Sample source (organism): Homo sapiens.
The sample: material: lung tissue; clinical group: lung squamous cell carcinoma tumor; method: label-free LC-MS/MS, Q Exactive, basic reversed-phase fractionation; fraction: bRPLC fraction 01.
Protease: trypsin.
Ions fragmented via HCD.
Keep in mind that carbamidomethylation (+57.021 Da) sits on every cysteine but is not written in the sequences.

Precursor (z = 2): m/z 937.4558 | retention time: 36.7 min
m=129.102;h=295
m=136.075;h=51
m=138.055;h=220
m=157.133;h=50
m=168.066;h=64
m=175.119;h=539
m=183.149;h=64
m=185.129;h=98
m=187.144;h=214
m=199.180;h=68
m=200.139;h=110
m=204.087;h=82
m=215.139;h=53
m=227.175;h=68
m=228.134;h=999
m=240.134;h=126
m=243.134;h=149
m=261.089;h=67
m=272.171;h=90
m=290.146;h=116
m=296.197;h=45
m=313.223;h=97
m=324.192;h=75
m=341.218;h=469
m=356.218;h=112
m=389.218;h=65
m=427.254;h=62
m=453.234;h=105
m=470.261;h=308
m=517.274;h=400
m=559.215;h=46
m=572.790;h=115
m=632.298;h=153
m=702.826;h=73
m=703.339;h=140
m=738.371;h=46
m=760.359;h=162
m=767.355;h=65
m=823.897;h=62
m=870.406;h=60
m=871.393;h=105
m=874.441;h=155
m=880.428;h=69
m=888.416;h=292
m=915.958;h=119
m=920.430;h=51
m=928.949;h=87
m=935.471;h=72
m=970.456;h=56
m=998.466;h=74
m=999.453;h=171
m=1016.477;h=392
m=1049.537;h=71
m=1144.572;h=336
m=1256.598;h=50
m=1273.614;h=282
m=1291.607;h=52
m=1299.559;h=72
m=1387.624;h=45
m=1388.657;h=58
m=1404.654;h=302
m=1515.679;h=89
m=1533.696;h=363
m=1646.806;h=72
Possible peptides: {"[+43.0058]-ALIEMEKQQQDQVDR": 0.99}
Molecular formula: C76H128N24O29S | Calculated mass: 1872.9000 Da | Mass error: -1.6 ppm | Bonds covered: 14 of 14 | Stretches of unproven order: none
Ions assigned:
  228.134 b2
  175.119 y1
  341.218 b3
  517.274 y4
  1016.477 y8
  1533.696 y12
  1144.572 y9
  470.261 b4
  1404.654 y11
  888.416 y7
  1273.614 y10
  999.453 y8-NH3
  760.359 y6
  632.298 y5
  243.134 internal IE
  290.146 y2
  572.790 y9++
  356.218 internal LIE
  200.139 a2
  871.393 y7-NH3
  313.223 a3
  1515.679 y12-H2O
  928.949 precursor-NH3++
  998.466 y8-H2O
  702.826 y11++
  880.428 y14++
  227.175 internal LI
  199.180 internal LI-CO
  261.089 internal EM
  389.218 y3
  767.355 y12++
  823.897 y13++
  870.406 y7-H2O
  215.139 internal IE-CO
  1256.598 y10-NH3
  1387.624 y11-NH3